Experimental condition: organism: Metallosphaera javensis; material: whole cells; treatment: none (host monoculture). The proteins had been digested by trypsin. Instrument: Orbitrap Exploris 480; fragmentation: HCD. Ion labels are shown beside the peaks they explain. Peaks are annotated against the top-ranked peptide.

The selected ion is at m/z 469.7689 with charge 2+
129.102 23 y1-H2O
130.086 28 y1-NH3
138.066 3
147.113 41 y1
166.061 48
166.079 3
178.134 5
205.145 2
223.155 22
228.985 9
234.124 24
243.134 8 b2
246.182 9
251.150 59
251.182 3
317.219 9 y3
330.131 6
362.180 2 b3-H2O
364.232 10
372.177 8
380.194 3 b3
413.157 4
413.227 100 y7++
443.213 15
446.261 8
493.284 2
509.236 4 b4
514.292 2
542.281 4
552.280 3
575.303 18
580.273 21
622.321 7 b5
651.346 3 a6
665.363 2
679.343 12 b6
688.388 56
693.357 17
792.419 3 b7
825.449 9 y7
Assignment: IEHELGLK 0.99
Modifications: none; Precursor mass error: -0.0 ppm; Bond coverage: 7 of 7; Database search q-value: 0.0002; Neutral mass: 937.523 Da; Order not fixed by the main ion series: none